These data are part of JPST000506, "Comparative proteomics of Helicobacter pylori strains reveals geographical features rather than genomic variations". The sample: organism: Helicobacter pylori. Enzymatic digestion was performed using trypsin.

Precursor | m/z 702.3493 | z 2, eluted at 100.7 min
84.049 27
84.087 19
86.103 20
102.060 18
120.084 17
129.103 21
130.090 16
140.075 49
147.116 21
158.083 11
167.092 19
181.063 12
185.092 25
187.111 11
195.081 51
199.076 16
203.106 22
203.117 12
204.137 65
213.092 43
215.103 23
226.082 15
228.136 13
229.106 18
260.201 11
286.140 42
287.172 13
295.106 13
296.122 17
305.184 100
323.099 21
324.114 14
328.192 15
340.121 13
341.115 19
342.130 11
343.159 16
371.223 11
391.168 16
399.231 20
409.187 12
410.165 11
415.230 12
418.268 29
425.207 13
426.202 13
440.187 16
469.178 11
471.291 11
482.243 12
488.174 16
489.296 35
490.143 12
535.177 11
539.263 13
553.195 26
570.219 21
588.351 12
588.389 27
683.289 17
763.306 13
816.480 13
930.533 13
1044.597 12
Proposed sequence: ETENNLDVAITGK - confident, 99%
Modifications: none; Precursor error: -7.1 ppm; Backbone bonds with an ion: 7 of 12; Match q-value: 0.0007
Explained peaks:
- y1-H2O, 129.10
- y1, 147.12
- y2-NH3, 187.11
- a2, 203.11
- y2, 204.14
- b2-H2O, 213.09
- int DVA, 286.14
- y3-H2O, 287.17
- y3, 305.18
- b3-H2O, 342.13
- y4, 418.27
- y5-H2O, 471.29
- y5, 489.30
- b5-H2O, 570.22
- b6-H2O, 683.29
- y8, 816.48
- y9, 930.53